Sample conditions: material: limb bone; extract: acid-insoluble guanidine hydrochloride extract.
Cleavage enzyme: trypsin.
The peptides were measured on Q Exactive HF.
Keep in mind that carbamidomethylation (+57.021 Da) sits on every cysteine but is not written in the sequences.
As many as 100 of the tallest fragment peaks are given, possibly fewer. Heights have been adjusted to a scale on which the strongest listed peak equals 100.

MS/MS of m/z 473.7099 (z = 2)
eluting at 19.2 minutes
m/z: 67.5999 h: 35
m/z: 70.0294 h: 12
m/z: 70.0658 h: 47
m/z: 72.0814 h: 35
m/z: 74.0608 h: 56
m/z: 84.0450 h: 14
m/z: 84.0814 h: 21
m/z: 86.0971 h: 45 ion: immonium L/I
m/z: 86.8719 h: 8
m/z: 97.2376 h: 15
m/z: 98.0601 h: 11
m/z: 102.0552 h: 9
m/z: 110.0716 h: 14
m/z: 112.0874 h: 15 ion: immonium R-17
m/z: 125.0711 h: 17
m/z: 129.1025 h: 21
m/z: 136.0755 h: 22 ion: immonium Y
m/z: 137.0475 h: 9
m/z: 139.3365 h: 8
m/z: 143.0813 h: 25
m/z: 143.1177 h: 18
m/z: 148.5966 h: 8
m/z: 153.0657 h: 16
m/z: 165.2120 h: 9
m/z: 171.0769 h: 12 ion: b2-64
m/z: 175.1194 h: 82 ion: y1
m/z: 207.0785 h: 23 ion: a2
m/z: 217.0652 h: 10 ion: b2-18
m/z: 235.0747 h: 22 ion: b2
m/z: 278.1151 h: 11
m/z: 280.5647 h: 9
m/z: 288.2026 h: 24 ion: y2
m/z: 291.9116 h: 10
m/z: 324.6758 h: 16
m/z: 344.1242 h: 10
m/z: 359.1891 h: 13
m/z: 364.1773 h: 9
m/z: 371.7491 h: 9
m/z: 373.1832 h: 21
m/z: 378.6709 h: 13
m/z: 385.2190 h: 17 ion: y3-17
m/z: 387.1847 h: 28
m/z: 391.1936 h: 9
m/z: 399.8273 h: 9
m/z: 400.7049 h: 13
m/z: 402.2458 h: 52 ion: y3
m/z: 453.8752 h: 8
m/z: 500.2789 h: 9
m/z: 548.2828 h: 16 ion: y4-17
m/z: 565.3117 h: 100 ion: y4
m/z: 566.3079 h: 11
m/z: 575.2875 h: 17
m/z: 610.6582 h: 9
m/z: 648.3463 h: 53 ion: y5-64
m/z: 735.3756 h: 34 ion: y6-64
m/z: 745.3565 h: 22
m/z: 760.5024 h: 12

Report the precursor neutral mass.
Using (m/z − 1.00728) × 2, the mass is 945.405 Da.

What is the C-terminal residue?
Arginine, symbol R.

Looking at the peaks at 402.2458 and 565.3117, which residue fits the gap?
They sit 163.0659 apart, and that matches tyrosine (Y) (residue mass 163.0633).

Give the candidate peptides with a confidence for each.
M[+15.9949]SM[+15.9949]YNLR (99%)

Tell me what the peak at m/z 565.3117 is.
That's y4 at m/z 565.3117, in other words the last 4 residues (YNLR), charge 1+.

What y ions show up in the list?
y1, y2, y3 and y4.